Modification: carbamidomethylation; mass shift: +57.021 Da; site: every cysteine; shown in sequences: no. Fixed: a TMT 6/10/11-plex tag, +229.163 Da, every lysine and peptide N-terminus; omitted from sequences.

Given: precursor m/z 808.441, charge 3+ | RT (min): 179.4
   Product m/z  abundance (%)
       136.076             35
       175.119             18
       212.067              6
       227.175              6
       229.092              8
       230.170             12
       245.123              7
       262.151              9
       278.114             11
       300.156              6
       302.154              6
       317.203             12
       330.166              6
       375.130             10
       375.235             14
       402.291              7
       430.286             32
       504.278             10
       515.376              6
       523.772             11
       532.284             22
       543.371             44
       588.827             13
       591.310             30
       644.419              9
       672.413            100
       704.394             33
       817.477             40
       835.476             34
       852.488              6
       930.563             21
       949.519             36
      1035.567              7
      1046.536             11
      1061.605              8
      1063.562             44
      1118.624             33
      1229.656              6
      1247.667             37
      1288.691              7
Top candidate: SLLEYNNIEGMILLSELSR (high, 99%)
Modifications: only the fixed ones | Chemical formula: C104[13C]4H180N25[15N]O34S | Calculated monoisotopic mass: 2422.2981 Da | Matched intensity: 90% | Protein's organism: Homo sapiens | Observed mass: 2422.301 Da
Annotation: 136.076 imm. Y; 175.119 y1; 227.175 int(LL); 229.092 int(NN); 230.170 tag ion; 245.123 y2-NH3; 262.151 y2; 278.114 int(YN); 300.156 int(IEG); 302.154 int(GMI); 317.203 b1; 330.166 int(LSE); 375.235 y3; 402.291 a2; 430.286 b2; 504.278 y4; 515.376 a3; 543.371 b3; 591.310 y5; 644.419 a4; 672.413 b4; 704.394 y6; 817.477 y7; 835.476 b5; 930.563 y8; 949.519 b6; 1035.567 a7; 1046.536 b7-NH3; 1061.605 y9; 1063.562 b7; 1118.624 y10; 1229.656 y11-H2O; 1247.667 y11

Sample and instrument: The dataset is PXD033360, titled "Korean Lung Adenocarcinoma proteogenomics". Derived from Homo sapiens. The sample: material: lung tissue; clinical group: never-smoker lung adenocarcinoma without EGFR or ALK alteration; extract: tryptic peptides, high-pH reversed-phase fraction, global proteome; fraction: 6. Proteolysis was carried out with trypsin. Instrument and fragmentation method: Q Exactive, HCD.